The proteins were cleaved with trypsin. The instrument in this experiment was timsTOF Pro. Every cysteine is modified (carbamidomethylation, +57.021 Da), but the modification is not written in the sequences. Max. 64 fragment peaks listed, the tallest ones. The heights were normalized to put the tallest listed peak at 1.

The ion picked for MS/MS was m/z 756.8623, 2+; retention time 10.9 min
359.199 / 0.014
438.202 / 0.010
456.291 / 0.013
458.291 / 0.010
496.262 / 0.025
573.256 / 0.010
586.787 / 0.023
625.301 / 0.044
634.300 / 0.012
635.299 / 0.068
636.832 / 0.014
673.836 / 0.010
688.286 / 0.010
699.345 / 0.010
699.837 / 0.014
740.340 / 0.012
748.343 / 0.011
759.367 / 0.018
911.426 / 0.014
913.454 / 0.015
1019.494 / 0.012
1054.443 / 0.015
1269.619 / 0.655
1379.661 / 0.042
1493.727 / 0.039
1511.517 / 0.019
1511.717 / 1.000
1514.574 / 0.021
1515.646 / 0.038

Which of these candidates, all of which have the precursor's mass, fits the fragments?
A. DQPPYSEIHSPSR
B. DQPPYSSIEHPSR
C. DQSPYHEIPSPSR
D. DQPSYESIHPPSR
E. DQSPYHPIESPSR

(B)

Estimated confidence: 90%
Interpreted peaks:
y(3): 359.20
b(4): 438.20
y(4): 496.26
y(10)++: 586.79
y(5): 625.30
b(6): 688.29
y(12)++: 699.35
prec-NH3++: 748.34
y(11): 1269.62
y(12)-H2O: 1379.66